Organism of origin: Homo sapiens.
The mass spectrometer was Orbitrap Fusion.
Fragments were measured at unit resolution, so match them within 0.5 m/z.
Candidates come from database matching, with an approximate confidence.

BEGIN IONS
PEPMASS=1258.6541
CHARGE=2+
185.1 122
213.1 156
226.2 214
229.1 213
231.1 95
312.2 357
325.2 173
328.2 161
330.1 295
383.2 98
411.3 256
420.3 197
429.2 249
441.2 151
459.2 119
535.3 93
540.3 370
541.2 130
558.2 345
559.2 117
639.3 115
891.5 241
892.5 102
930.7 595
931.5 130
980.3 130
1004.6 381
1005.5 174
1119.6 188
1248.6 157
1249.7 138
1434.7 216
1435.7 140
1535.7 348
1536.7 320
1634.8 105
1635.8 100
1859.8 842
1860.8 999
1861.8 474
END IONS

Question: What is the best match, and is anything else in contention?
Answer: {"ETVVEVPQVTWEDIGGLEDVK[Label:13C(6)15N(2)]R[Label:13C(6)15N(4)]": "99%"}

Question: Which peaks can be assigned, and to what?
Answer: 185.1 y1+, 420.3 y3+, 535.3 y4+, 891.5 y8+, 1004.6 y9+, 1119.6 y10+, 1248.6 y11+, 1434.7 y12+, 1535.7 y13+, 1634.8 y14+, 1859.8 y16+, 930.7 y16++, 980.3 y17++, 231.1 b2+, 330.1 b3+, 429.2 b4+, 558.2 b5+, 213.1 b2-H2O+, 312.2 b3-H2O+, 411.3 b4-H2O+, 540.3 b5-H2O+, 639.3 b6-H2O+, 541.2 b5-H2O+ M+1, 559.2 b5+ M+1, 892.5 y8+ M+1, 1005.5 y9+ M+1, 1435.7 y12+ M+1, 1536.7 y13+ M+1, 1635.8 y14+ M+1, 1860.8 y16+ M+1